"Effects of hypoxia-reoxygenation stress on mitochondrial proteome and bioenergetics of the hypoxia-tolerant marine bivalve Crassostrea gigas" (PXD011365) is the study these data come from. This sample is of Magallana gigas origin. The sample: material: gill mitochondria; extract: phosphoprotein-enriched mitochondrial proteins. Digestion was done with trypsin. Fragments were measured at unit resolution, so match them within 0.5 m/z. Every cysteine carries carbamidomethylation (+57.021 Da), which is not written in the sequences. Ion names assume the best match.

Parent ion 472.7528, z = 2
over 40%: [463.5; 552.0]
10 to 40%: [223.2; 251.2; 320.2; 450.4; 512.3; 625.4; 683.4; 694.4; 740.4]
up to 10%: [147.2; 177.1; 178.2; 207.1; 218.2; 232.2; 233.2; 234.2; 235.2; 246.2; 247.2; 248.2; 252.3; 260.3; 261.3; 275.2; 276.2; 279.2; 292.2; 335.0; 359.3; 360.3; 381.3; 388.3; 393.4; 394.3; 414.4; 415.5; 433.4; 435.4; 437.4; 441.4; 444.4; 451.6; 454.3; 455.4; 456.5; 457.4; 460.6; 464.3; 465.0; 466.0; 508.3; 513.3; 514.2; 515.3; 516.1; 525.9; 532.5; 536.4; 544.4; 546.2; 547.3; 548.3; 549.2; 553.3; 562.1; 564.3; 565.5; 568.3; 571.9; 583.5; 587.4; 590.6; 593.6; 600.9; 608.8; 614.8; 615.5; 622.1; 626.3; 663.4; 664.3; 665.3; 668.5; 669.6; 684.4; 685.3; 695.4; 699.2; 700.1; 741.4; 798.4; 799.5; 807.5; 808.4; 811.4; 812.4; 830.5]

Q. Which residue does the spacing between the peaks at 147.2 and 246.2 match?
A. Taking the difference yields 99.0, in agreement with valine (V), residue mass 99.1.

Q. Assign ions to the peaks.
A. {"y1": 147.2, "a2": 223.2, "b2-H2O": 233.2, "y2": 246.2, "b2": 251.2, "y3": 393.4, "y3 M+1": 394.3, "parent-H2O^2": 463.5, "y4": 508.3, "y5": 694.4, "y5 M+1": 695.4, "b6": 798.4, "b6 M+1": 799.5, "y6": 807.5, "y6 M+1": 808.4}

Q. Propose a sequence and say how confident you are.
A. HIWDFVK [very high, 98%]

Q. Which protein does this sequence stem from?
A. AB hydrolase-1 domain-containing protein (A0A8W8I399), residues 334 to 340; the same sequence is also encoded elsewhere (other genes: 1).

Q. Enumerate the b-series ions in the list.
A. b2 and b6.